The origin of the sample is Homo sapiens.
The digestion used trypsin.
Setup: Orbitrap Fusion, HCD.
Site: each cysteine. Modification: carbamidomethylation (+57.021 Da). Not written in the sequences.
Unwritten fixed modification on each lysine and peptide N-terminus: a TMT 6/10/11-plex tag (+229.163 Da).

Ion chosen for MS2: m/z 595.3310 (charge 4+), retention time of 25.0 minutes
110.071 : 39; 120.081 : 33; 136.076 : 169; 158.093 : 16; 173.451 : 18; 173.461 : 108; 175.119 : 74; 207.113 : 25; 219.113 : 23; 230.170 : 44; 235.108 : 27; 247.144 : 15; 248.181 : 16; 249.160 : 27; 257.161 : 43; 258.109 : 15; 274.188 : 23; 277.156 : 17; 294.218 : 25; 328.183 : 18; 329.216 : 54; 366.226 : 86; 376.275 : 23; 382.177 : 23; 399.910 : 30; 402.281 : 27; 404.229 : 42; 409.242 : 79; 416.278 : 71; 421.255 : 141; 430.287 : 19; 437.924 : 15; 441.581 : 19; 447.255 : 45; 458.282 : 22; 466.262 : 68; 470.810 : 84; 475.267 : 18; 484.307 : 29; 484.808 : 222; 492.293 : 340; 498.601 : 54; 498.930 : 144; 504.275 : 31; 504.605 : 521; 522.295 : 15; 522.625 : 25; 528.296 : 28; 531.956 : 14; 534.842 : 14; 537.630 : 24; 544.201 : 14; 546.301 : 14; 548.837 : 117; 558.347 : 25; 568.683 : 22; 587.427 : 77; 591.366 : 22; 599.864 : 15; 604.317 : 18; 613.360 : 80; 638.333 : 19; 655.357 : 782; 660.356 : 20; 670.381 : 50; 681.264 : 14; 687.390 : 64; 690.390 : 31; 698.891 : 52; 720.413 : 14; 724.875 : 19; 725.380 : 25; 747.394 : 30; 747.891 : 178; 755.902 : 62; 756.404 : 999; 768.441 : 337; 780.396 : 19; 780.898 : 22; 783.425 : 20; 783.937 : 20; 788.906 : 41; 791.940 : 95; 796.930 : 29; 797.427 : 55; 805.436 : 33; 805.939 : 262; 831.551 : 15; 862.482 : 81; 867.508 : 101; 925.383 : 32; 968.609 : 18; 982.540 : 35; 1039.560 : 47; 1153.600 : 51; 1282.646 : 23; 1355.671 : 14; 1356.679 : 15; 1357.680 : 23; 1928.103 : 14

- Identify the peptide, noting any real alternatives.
  KPFHQENGDVIYAFVR
Confidence: high

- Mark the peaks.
  imm H (110.071) | imm F (120.081) | imm Y (136.076) | y1-NH3 (158.093) | y1 (175.119) | int YA-CO (207.113) | int AF (219.113) | cleaved tag (230.170) | int YA (235.108) | int FV (247.144) | int IY-CO (249.160) | y2-NH3 (257.161) | int QE (258.109) | y2 (274.188) | int IY (277.156) | b1^2 (294.218) | y5^2 (328.183) | b5^3 (366.226) | int YAF (382.177) | y3-NH3 (404.229) | b6^3 (409.242) | b3^2 (416.278) | y3 (421.255) | b7^3 (447.255) | b8^3 (466.262) | y4-NH3 (475.267) | b4^2 (484.808) | y4 (492.293) | b9^3 (504.605) | b10^3 (537.630) | b5^2 (548.837) | b1 (587.427) | b6^2 (613.360) | y5-NH3 (638.333) | y5 (655.357) | b7^2 (670.381) | b8^2 (698.891) | b9-H2O^2 (747.394) | b9-NH3^2 (747.891) | b9^2 (756.404) | y6 (768.441) | b10-H2O^2 (796.930) | b10-NH3^2 (797.427) | b10^2 (805.939) | b3 (831.551) | b11^2 (862.482) | y7 (867.508) | b4 (968.609) | y8 (982.540) | y9 (1039.560) | y10 (1153.600) | y11 (1282.646)

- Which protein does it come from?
  Disintegrin and metalloproteinase domain-containing protein 32 (ADAM32, Q8TC27), residues 560 to 575.

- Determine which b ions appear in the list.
  b1, b3, b4, b5, b6, b7, b8, b9, b10 and b11.

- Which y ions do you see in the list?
  y1, y2, y3, y4, y5, y6, y7, y8, y9, y10 and y11.

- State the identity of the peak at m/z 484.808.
  The peak at m/z 484.808 is the ion b4^2, which here means the first 4 residues (KPFH), charge 2+.